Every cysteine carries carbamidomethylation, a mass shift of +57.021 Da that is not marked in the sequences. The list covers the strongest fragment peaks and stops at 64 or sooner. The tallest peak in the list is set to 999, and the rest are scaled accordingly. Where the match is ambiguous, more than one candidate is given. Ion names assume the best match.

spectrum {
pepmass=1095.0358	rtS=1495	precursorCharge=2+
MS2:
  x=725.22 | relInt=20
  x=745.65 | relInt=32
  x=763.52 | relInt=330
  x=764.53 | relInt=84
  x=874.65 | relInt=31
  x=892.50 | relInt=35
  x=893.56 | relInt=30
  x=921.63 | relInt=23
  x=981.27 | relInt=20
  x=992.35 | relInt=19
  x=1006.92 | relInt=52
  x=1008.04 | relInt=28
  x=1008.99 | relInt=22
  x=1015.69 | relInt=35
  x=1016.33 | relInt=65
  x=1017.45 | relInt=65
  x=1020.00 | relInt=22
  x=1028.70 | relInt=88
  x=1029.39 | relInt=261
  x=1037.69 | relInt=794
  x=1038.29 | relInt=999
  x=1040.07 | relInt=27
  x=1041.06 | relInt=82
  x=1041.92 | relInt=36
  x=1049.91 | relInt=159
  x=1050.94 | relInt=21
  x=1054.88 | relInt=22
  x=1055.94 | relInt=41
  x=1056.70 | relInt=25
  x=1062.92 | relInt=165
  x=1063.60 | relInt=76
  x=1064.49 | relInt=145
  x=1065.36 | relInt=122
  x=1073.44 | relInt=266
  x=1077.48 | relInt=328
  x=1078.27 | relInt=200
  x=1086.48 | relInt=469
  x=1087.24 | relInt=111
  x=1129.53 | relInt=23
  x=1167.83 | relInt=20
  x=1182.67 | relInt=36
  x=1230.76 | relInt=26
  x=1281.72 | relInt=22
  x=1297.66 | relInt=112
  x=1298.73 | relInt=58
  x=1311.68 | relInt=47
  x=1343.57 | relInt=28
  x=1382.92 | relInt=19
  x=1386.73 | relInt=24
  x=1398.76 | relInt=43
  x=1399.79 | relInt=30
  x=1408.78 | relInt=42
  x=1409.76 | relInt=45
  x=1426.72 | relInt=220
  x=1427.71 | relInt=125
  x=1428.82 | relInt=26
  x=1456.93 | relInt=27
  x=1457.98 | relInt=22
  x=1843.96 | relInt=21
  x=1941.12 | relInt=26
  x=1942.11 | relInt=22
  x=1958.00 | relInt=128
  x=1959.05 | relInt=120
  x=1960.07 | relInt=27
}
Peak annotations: no assignments
Rank 1: unidentified
Observed mass: 2188.057 Da

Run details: Organism of origin: Homo sapiens. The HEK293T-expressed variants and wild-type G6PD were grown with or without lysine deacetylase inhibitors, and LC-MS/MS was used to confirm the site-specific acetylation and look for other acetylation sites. For digestion, trypsin was used. Recorded with CID fragmentation (instrument: LTQ Orbitrap). Fragment tolerance: 0.5 m/z.